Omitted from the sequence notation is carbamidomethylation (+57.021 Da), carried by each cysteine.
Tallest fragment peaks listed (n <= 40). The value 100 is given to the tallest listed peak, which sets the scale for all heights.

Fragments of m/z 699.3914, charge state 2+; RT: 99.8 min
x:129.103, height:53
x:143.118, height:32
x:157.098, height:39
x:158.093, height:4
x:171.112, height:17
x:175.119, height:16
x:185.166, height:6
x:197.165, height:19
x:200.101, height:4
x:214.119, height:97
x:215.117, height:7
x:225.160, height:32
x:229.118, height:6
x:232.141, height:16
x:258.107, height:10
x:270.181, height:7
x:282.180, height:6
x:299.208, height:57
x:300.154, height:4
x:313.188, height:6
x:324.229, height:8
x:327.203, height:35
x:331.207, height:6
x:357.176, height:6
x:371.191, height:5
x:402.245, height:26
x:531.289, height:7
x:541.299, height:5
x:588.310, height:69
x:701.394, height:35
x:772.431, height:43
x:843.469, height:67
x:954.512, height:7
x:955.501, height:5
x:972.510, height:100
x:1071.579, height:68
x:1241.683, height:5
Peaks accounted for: y1+ +R 175.119 | y2+ +G 232.141 | y3+ +V 331.207 | y4+ +A 402.245 | y5+ +E 531.289 | y6+ +G 588.310 | y7+ +L 701.394 | y8+ +A 772.431 | y9+ +A 843.469 | y10+ +E 972.510 | y11+ +V 1071.579 | y13+ +GL 1241.683 | b2+ +GV 157.098 | b3+ +G 214.119 | b4+ +L 327.203 | y1-NH3+ 158.093 | y2-NH3+ 215.117 | a2+ 129.103 | a4+ 299.208 | internal-GL-CO 143.118 | internal-GL 171.112 | internal-VE 229.118 | internal-GEA 258.107 | internal-VGL 270.181 | internal-VEA 300.154 | internal-AALG 313.188 | internal-GEAV 357.176 | internal-VEAA 371.191
Best candidate: GVGLVEAALGEAVGR (very strong, 99%)
Elemental formula: C60H104N18O20
Mass error: +0.6 ppm
Intensity explained: 90%
Bonds covered: 13 of 14
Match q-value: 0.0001
Measured neutral mass: 1396.768 Da
Residues whose order the peaks leave open: G1-V2

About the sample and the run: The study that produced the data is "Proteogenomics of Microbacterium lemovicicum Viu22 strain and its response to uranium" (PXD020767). Derived from Microbacterium sp. LEw-1055. Sample details: strain: Viu22. Protein cleavage by trypsin. The mass spectrometer was Q Exactive HF.